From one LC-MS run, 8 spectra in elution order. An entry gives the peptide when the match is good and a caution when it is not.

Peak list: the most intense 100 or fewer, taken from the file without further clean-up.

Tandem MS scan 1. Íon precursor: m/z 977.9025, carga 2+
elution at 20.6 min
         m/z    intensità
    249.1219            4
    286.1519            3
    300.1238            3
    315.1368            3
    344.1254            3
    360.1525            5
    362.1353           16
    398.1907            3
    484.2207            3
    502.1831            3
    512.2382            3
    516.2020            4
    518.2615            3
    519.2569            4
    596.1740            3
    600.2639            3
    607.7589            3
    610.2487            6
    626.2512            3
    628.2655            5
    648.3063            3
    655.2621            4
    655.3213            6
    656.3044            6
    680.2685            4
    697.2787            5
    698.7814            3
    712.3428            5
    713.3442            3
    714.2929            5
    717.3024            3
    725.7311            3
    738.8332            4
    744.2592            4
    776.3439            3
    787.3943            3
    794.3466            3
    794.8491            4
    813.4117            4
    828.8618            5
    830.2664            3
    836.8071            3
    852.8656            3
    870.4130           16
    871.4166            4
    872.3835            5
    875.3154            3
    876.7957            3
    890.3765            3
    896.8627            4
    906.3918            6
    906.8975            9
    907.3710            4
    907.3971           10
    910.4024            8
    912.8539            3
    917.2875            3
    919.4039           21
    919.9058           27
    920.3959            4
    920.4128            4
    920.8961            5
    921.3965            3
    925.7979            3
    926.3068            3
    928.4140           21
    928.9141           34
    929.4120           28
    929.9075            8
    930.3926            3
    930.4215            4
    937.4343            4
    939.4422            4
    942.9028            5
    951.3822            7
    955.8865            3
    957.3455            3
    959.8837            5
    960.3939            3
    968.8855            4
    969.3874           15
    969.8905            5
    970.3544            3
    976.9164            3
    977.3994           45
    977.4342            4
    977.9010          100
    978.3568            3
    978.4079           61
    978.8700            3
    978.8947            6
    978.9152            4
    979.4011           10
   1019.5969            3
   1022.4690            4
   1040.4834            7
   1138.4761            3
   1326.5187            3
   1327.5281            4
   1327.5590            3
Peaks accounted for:
b3-H2O 362.1353
y4 518.2615
a5 600.2639
b5-H2O 610.2487
b5 628.2655
y12-NH3^2+ 655.2621
y5 655.3213
b6-H2O 697.2787
y6 712.3428
y6 iso1 713.3442
y13^2+ 714.2929
y14-H3PO4^2+ 738.8332
y8 870.4130
y8 iso1 871.4166
precursor-H3PO4^2+ 928.4140
precursor-H3PO4^2+ iso1 928.9141
precursor-H3PO4^2+ iso2 929.4120
precursor-H3PO4^2+ iso3 929.9075
y9-H3PO4 939.4422
precursor-NH3^2+ 968.8855
precursor-NH3^2+ iso1 969.3874
precursor-NH3^2+ iso2 969.8905
precursor^2+ 977.3994
precursor^2+ iso1 977.9010
precursor^2+ iso2 978.4079
precursor^2+ iso3 978.9152
y10-H3PO4 1040.4834
y10 1138.4761
y12 1326.5187
y12 iso1 1327.5281
First choice: YSEFTSTTS[Phospho]GTGHNQTR isolated at M+1
Confidence: 90%
From protein: Adhesion G protein-coupled receptor E5 (ADGRE5, P48960); Measured neutral mass: 1953.790 Da (M+1 peak); Order taken from the database: Y1-F4, S6-T7, T8-S9, G10-T11, N14-R17

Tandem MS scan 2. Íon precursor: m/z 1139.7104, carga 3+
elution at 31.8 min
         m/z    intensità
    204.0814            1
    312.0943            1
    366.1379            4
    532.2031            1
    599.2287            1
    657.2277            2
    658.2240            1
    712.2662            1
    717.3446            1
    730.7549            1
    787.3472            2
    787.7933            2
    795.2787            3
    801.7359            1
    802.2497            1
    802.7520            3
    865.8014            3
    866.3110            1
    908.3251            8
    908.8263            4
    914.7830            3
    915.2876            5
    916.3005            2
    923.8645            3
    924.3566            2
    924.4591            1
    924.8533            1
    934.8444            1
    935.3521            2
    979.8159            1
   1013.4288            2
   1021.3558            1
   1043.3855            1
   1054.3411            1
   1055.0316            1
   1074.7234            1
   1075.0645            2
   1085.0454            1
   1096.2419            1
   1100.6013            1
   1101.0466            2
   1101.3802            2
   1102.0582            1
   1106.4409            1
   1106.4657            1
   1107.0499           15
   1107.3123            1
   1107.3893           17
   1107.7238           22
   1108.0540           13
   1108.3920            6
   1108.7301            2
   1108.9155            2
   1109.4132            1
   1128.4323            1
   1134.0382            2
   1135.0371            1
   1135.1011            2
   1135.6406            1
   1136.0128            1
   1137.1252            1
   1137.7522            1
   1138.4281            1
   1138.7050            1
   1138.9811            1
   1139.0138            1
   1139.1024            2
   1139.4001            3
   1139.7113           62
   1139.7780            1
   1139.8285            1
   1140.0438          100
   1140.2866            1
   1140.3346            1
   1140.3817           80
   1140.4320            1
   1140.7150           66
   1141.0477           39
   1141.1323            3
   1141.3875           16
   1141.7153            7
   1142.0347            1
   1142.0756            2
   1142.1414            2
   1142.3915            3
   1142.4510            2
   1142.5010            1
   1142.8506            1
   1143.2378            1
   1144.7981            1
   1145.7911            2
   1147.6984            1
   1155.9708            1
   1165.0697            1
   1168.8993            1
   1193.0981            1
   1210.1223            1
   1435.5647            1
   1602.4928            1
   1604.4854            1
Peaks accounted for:
y4 657.2277
b13^2+ 730.7549
b14^2+ 795.2787
y12^2+ 801.7359
y14-H3PO4^2+ 865.8014
y14-H3PO4^2+ iso1 866.3110
b16^2+ 908.3251
b16^2+ iso1 908.8263
y14^2+ 914.7830
y14^2+ iso1 915.2876
precursor-H3PO4^3+ 1107.0499
precursor-H3PO4^3+ iso1 1107.3893
precursor-H3PO4^3+ iso2 1107.7238
precursor-H3PO4^3+ iso3 1108.0540
precursor-NH3^3+ 1134.0382
precursor^3+ 1139.7113
precursor^3+ iso1 1140.0438
precursor^3+ iso2 1140.3817
precursor^3+ iso3 1140.7150
b20^2+ 1168.8993
y12 1602.4928
First choice: C[Carbamidomethyl]PAPGDTQHS[Phospho]EEAEPEPS[Phospho]QEAES[Phospho]GS[Phospho]WER
Confidence: 30%
Close rivals: C[Carbamidomethyl]PAPGDT[Phospho]QHSEEAEPEPS[Phospho]QEAES[Phospho]GS[Phospho]WER (prob. 15%)
The fragments leave the site open.
Measured neutral mass: 3416.109 Da

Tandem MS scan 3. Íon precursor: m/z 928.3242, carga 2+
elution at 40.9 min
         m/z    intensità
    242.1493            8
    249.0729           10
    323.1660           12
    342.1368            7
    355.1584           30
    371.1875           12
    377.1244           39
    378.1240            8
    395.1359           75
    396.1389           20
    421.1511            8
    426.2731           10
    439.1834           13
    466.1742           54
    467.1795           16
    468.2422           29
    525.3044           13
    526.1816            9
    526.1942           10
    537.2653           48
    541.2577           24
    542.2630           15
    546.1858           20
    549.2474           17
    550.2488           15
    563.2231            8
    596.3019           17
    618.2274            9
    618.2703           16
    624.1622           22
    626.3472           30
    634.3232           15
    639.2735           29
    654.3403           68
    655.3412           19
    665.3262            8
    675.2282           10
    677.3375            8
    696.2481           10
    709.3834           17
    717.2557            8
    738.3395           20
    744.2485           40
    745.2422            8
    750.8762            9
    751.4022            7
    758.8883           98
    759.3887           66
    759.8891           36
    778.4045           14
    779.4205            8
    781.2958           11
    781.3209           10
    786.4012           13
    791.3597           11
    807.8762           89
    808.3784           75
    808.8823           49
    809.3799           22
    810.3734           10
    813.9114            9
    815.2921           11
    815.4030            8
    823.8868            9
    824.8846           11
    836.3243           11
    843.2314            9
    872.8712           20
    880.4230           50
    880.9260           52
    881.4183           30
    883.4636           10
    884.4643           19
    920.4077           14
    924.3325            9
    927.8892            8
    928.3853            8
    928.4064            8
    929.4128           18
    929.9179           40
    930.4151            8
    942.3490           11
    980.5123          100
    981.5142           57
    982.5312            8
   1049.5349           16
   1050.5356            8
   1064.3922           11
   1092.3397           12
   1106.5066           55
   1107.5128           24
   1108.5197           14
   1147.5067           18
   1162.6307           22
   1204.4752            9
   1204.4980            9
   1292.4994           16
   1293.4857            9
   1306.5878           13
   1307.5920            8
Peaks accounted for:
b3-H2O 377.1244
b3-H2O iso1 378.1240
b3 395.1359
b3 iso1 396.1389
b4 466.1742
b4 iso1 467.1795
y6 549.2474
b5 563.2231
y7-H3PO4 618.2703
b7 781.2958
y11-H3PO4 1064.3922
First choice: C[Carbamidomethyl]SFAPMSDDES[Phospho]PTSSSA
Confidence: 95%
From protein: KN motif and ankyrin repeat domain-containing protein 2 (KANK2, Q63ZY3); Measured neutral mass: 1854.634 Da; Order taken from the database: C1-F3, M6-S7, D8-S11, P12-A17

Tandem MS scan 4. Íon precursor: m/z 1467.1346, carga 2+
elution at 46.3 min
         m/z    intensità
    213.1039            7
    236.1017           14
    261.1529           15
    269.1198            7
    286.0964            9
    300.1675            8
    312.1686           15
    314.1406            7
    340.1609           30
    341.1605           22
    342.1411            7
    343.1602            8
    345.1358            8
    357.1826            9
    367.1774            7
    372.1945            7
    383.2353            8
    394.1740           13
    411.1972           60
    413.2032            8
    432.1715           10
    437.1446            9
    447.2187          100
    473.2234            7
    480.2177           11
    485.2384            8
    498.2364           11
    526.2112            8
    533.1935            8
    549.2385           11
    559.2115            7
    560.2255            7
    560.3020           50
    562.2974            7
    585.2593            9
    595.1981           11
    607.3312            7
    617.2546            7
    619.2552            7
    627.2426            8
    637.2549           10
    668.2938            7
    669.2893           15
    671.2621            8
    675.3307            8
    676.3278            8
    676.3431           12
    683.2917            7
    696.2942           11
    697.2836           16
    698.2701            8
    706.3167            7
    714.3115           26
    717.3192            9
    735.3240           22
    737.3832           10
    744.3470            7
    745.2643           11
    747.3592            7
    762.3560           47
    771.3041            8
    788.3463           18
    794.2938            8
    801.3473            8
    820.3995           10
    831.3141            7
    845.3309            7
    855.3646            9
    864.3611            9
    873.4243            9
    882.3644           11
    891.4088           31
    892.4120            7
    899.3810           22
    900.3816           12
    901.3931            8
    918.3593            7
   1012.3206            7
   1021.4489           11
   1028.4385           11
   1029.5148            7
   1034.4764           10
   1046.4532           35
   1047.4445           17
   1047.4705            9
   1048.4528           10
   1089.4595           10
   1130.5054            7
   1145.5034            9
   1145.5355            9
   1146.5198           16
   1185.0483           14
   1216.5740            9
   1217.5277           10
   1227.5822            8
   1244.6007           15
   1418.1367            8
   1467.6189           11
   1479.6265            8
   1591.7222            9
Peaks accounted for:
y3 261.1529
a3 312.1686
b3 340.1609
y4-H2O 372.1945
b4-NH3 394.1740
b4 411.1972
internal SQSE 432.1715
y5 447.2187
b5-H2O 480.2177
b5 498.2364
y6 560.3020
b6 585.2593
y7 675.3307
b7-H2O 696.2942
b7-NH3 697.2836
b7 714.3115
y8-H2O 744.3470
y8 762.3560
y16^2+ 845.3309
b9-NH3 882.3644
y9 891.4088
y9 iso1 892.4120
b9 899.3810
b9 iso1 900.3816
b9 iso2 901.3931
b10-H2O 1028.4385
b10 1046.4532
y11-H2O 1089.4595
b11 1145.5355
y12-H2O 1217.5277
b12-NH3 1227.5822
b12 1244.6007
precursor-H3PO4^2+ 1418.1367
y16-H3PO4 1591.7222
First choice: PNQASSEGQFVVLS[Phospho]SSQSEESDLGEGGK
Confidence: 75%
Close rivals: PNQASSEGQFVVLSSSQS[Phospho]EESDLGEGGK (prob. 15%)
The fragments leave the site open.
From protein: DCC-interacting protein 13-alpha (APPL1, Q9UKG1); Measured neutral mass: 2932.255 Da

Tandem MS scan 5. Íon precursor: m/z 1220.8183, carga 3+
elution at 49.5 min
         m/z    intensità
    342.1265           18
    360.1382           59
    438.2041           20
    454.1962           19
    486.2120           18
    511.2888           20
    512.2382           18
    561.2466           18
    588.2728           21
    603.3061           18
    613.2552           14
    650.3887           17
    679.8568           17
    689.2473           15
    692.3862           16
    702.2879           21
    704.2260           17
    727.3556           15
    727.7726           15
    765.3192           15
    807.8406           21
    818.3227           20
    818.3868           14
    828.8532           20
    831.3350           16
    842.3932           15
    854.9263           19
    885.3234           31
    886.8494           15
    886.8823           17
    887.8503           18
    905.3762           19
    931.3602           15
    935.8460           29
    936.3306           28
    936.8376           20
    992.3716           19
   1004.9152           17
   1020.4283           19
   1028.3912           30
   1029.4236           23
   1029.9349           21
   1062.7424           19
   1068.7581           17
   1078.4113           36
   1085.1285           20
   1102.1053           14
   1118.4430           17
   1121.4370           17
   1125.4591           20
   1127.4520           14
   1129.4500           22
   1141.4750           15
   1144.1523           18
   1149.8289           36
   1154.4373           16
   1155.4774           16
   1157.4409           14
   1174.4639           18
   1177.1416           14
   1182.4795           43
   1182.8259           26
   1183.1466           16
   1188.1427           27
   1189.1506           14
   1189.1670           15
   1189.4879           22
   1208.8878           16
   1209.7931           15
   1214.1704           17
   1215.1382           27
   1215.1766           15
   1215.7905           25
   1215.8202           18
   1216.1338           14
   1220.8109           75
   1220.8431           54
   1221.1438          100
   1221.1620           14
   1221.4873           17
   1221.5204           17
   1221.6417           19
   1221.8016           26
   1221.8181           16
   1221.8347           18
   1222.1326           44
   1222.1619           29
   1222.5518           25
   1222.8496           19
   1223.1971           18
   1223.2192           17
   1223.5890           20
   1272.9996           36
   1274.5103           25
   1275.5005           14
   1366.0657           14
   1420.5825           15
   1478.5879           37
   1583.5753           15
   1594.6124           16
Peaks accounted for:
b3-H2O 342.1265
b3 360.1382
y5 603.3061
b6 702.2879
y14^2+ 885.3234
y15-H3PO4^2+ 886.8494
b8 931.3602
y15^2+ 935.8460
y16^2+ 992.3716
y18-H3PO4^2+ 1029.4236
y18^2+ 1078.4113
b10-NH3 1157.4409
b10 1174.4639
precursor-H3PO4^3+ 1188.1427
precursor-NH3^3+ 1215.1382
precursor^3+ 1220.8109
precursor^3+ iso1 1221.1438
precursor^3+ iso2 1221.4873
First choice: TEEVQDDNWGETTTAITGTS[Phospho]EHS[Phospho]IS[Phospho]QEDIAR
Confidence: 30%
Close rivals: TEEVQDDNWGETTTAIT[Phospho]GTSEHS[Phospho]IS[Phospho]QEDIAR (prob. 10%); TEEVQDDNWGETTTAIT[Phospho]GTS[Phospho]EHS[Phospho]ISQEDIAR (prob. 10%); TEEVQDDNWGETTTAITGT[Phospho]SEHS[Phospho]IS[Phospho]QEDIAR (prob. 10%)
The fragments leave the site open.
Measured neutral mass: 3659.433 Da

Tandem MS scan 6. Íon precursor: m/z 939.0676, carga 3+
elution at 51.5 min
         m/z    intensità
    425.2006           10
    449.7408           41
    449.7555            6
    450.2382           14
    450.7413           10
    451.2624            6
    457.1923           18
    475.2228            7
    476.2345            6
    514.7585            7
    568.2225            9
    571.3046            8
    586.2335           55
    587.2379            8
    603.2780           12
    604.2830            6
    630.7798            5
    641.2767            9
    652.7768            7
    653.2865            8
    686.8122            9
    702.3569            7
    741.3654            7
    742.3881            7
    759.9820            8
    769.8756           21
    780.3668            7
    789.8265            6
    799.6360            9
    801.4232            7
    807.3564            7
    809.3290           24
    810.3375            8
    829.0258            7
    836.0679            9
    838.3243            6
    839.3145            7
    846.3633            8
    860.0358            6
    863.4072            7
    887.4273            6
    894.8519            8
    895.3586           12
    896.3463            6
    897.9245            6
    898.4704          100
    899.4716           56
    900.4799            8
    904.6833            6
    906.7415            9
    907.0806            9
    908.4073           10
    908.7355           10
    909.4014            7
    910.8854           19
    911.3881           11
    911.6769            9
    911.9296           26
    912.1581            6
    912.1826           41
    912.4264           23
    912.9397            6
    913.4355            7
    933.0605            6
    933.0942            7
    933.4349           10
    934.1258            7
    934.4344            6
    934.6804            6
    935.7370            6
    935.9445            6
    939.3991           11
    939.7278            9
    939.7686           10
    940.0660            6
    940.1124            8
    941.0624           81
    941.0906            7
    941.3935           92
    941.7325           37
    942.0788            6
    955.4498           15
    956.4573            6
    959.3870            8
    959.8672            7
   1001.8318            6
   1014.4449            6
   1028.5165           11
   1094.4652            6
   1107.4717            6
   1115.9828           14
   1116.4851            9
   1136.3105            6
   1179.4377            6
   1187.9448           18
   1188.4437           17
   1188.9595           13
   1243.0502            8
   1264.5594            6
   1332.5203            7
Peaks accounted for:
y8^2+ 449.7408
y8^2+ iso1 450.2382
y8^2+ iso2 450.7413
b4 457.1923
y4 475.2228
b5-H2O 568.2225
b5 586.2335
b5 iso1 587.2379
y5 603.2780
y5 iso1 604.2830
y6 702.3569
y13^2+ 741.3654
y14^2+ 769.8756
y7 801.4232
b8-H3PO4 809.3290
b8-H3PO4 iso1 810.3375
y16-NH3^2+ 897.9245
y8 898.4704
y8 iso1 899.4716
y8 iso2 900.4799
precursor-H2O^3+ 933.0605
First choice: PTEEEPGS[Phospho]PWSGPDELEPVVQDGQR
Confidence: 90%
Close rivals: PTEEEPGSPWS[Phospho]GPDELEPVVQDGQR (prob. 5%)
The fragments leave the site open.
From protein: Zinc finger protein ZFPM1 (ZFPM1, Q8IX07); Measured neutral mass: 2814.181 Da; Order taken from the database: P1-E4, P6-S11, P13-E17, D22-R25

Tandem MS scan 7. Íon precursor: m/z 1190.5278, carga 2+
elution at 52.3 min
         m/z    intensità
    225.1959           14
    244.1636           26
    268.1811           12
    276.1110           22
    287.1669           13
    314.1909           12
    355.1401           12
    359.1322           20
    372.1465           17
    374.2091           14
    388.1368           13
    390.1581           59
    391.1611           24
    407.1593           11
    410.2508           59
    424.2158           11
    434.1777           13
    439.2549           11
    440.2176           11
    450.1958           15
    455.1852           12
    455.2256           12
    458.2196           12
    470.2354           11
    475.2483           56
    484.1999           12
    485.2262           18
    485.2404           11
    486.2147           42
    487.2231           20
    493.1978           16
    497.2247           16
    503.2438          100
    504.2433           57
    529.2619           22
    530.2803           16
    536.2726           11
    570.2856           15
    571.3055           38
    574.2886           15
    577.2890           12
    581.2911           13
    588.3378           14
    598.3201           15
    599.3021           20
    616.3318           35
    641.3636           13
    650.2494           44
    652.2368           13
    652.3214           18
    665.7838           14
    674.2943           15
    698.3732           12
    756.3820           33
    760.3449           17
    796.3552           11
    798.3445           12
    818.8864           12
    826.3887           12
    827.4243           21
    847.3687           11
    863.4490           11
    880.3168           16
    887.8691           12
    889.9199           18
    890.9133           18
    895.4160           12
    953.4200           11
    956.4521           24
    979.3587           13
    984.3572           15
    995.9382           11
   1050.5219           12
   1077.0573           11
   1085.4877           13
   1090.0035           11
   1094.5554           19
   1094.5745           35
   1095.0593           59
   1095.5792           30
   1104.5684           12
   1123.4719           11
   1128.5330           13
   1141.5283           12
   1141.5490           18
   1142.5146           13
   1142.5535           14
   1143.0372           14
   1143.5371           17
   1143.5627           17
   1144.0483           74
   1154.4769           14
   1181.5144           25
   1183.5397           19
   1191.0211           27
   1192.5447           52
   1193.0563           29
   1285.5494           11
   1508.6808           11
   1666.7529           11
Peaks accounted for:
y2 244.1636
b4-H2O 372.1465
b4 390.1581
b4 iso1 391.1611
a5 475.2483
b5-H2O 485.2404
b5-NH3 486.2147
b5 503.2438
b5 iso1 504.2433
y5-H3PO4 570.2856
b6-H2O 598.3201
b6-NH3 599.3021
b6 616.3318
y5-H2O 650.2494
y10^2+ 665.7838
y6-H3PO4 698.3732
b8-H2O 756.3820
y6 796.3552
y7-H3PO4 827.4243
y13^2+ 847.3687
y8-H3PO4 956.4521
y16^2+ 995.9382
b10 1050.5219
y9-H3PO4 1085.4877
precursor-H3PO4^2+ 1141.5490
precursor-H2O^2+ 1181.5144
y12-H3PO4 1508.6808
y14-H3PO4 1666.7529
First choice: STSNILASEFFEEEKQES[Phospho]PK
Confidence: 99%
From protein: PHD finger protein 3 (PHF3, Q92576); Measured neutral mass: 2379.041 Da; Order taken from the database: S1-N4, S8-F10, F11-E14, K15-S18, P19-K20

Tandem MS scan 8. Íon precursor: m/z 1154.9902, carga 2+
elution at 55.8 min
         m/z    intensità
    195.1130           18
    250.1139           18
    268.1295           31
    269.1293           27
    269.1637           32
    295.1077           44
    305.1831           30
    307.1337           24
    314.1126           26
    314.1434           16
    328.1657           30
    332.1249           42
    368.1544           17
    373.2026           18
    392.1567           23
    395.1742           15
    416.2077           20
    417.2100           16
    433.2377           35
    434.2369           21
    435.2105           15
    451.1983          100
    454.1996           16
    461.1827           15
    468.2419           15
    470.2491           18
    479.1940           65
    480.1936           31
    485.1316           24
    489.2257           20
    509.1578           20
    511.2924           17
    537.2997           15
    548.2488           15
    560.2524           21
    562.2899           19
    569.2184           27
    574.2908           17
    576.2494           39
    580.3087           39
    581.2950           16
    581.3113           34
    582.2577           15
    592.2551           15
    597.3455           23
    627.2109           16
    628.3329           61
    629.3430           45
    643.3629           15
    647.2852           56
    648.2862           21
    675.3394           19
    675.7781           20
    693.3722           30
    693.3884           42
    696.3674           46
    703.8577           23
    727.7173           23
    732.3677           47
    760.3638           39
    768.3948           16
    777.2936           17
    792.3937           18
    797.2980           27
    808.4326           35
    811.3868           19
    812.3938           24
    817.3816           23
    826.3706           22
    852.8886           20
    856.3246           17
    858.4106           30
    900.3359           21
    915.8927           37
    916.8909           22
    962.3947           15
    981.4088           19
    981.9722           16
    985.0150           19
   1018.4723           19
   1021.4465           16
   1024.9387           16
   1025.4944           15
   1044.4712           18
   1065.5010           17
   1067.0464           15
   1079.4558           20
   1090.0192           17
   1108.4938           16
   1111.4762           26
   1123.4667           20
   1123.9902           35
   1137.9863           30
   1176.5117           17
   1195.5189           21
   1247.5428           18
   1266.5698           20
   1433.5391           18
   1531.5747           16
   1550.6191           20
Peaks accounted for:
b3-CH4SO 268.1295
y3 305.1831
b3-H2O 314.1126
b3 332.1249
y4-NH3 416.2077
y4 433.2377
y4 iso1 434.2369
a4 451.1983
b4-H2O 461.1827
internal PALGE 468.2419
b4 479.1940
b4 iso1 480.1936
internal PM[Oxidation]FPA 560.2524
y5-H2O 562.2899
b5 576.2494
y5 580.3087
b6 647.2852
b6 iso1 648.2862
y6 693.3884
b7-CH4SO 696.3674
b7 760.3638
y7 808.4326
b8 817.3816
y17^2+ 915.8927
y9-NH3 1021.4465
y10-NH3 1108.4938
y20^2+ 1111.4762
y14-H2O 1531.5747
First choice: SPM[Oxidation]FPALGEAS[Phospho]SDDDLFQSAK
Confidence: 60%
Close rivals: SPM[Oxidation]FPALGEASS[Phospho]DDDLFQSAK (prob. 40%)
The fragments leave the site open.
Measured neutral mass: 2307.966 Da

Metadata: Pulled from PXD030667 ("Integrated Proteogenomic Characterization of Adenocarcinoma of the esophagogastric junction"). Material from Homo sapiens was analysed. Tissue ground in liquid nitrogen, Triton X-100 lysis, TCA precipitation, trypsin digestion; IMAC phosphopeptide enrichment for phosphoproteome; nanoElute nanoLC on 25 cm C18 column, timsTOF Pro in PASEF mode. The digestion used trypsin.